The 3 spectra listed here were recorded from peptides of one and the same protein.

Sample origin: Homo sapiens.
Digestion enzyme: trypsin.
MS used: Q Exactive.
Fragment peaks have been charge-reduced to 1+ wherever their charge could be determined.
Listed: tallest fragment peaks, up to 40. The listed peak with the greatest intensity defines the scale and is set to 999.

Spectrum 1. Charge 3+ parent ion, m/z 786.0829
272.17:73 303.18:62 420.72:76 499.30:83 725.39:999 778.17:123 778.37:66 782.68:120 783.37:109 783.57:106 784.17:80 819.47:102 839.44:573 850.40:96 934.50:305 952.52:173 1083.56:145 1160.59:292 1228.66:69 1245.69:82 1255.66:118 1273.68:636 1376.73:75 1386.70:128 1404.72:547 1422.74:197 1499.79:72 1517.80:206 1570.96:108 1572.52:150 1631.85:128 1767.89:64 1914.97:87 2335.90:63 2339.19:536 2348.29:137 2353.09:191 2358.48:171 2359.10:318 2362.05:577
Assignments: y2 +PR 272.17 | y4 +NL 499.30 | y6 +PE 725.39 | y7 +N 839.44 | y8 +L 952.52 | y9 +M 1083.56 | y12 +PEL 1422.74 | b7 819.47 | b8 +D 934.50 | b10 +PE 1160.59 | b11 +L 1273.68 | b12 +M 1404.72 | b13 +L 1517.80 | b14 +N 1631.85 | b11-18 1255.66 | b12-18 1386.70 | b13-18 1499.79 | a11 1245.69 | a12 1376.73
Interpretation: TRLFSTLDPELMLNPENLPR (confidence 0.99)

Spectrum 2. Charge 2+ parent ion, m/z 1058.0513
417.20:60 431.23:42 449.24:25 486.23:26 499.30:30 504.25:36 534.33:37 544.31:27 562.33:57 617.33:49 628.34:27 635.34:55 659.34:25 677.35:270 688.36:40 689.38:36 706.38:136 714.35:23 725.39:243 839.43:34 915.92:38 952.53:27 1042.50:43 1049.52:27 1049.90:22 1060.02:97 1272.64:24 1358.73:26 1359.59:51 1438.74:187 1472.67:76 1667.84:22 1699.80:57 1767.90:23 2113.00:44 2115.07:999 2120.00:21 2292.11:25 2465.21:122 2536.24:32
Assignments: y4 499.30 | y5 +E 628.34 | y6 +P 725.39 | y7 +N 839.43 | y8 +L 952.53 | y12 1438.74 | y15 +TLD 1767.90 | b4 449.24 | b5 +L 562.33 | b6 +D 677.35 | b4-18 431.23 | b5-18 544.31 | b6-18 659.34 | a5 534.33 | precursor-17^2 1049.52 | precursor 2115.07 | STLD internal 417.20 | PELM[+15.9949]LN internal 714.35
Interpretation: LFSTLDPELM[+15.9949]LNPENLPR (confidence 0.99)

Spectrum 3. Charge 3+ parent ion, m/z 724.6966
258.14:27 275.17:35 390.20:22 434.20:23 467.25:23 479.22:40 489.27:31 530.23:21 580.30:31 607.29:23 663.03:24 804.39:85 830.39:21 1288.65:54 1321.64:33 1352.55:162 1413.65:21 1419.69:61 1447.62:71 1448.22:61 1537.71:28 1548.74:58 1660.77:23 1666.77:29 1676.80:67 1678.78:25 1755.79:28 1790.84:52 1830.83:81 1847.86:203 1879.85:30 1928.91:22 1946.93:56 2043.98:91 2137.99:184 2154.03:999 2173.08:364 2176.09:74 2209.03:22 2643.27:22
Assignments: y2 +QK 275.17 | y3 +D 390.20 | y4 +V 489.27 | y6 +WE 804.39 | y9^2 +NLK 580.30 | y10 +E 1288.65 | y11 +M 1419.69 | y12 +E 1548.74 | y13 +Q 1676.80 | y14 +N 1790.84 | y15 +G 1847.86 | y16 +V 1946.93 | y17 +P 2043.98 | y2-17 258.14 | y13-17^2 830.39 | y15-17 1830.83 | y16-18 1928.91 | b5-17 479.22 | b13-17 1537.71 | b14-17 1666.77 | b16-18 1879.85
Interpretation: QPVGNQEMENLKWEVDQK (confidence 0.90)

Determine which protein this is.
Golgin subfamily A member 3 (GOLGA3, Q08378).

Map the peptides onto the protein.
TRLFSTLDPELMLNPENLPR (181-200), LFSTLDPELMLNPENLPR (183-200), QPVGNQEMENLKWEVDQK (1279-1296).

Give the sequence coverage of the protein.
38 of 1498 residues; coverage 3%.